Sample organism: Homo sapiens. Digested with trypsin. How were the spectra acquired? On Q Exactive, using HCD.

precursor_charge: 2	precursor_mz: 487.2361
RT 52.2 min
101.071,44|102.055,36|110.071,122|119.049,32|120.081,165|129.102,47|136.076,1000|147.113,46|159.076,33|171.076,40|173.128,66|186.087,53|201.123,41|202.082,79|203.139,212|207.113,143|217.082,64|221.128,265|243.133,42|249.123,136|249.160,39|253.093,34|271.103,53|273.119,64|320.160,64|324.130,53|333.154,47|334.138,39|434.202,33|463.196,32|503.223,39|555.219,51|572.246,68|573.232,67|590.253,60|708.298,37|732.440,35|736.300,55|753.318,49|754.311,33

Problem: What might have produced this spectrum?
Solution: TFANSSYLA (confident, 98%)

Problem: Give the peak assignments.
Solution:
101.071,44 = none|102.055,36 = none|110.071,122 = none|119.049,32 = none|120.081,165 = imm F|129.102,47 = none|136.076,1000 = imm Y|147.113,46 = none|159.076,33 = none|171.076,40 = none|173.128,66 = none|186.087,53 = int AN|201.123,41 = none|202.082,79 = int NS|203.139,212 = y2|207.113,143 = none|217.082,64 = none|221.128,265 = a2|243.133,42 = none|249.123,136 = b2|249.160,39 = none|253.093,34 = none|271.103,53 = none|273.119,64 = int ANS|320.160,64 = b3|324.130,53 = none|333.154,47 = int FAN|334.138,39 = none|434.202,33 = b4|463.196,32 = none|503.223,39 = b5-H2O|555.219,51 = none|572.246,68 = none|573.232,67 = none|590.253,60 = b6-H2O|708.298,37 = none|732.440,35 = none|736.300,55 = none|753.318,49 = b7-H2O|754.311,33 = b7-NH3

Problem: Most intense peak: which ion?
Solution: m/z 136.076, ion imm Y, the immonium ion of tyrosine.

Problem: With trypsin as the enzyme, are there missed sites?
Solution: Zero.

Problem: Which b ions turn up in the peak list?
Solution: b2, b3 and b4.

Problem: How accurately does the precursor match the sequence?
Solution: By calculation the m/z is 487.2349, which means an error of +2.4 ppm.